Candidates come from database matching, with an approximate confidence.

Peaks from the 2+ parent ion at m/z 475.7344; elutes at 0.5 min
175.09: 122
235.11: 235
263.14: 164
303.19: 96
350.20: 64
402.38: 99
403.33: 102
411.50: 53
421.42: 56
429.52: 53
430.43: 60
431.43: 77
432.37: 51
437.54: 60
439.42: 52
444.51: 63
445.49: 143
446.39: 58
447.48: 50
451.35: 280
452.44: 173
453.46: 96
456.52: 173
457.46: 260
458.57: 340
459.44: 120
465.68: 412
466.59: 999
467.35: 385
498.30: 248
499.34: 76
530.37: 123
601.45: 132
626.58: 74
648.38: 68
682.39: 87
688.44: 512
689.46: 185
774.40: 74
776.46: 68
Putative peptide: DFSAQVQR
Probability: 99%
Also possible: n/a
Matched intensity: 44% | Precursor neutral mass: 949.454 Da | Order not shown by the fragments: D1-F2
What each peak is:
y1: 175.09
y2: 303.19
y3: 402.38
y4: 530.37
y5: 601.45
y6: 688.44
b2: 263.14
b3: 350.20
b6: 648.38
b7: 776.46
a2: 235.11
precursor-18^2: 466.59
y6 isotope: 689.46

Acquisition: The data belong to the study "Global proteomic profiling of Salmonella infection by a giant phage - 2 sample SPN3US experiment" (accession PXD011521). Proteolysis was carried out with trypsin. Instrument: LTQ Orbitrap Velos. Expect fragment mass errors of up to 0.5 m/z.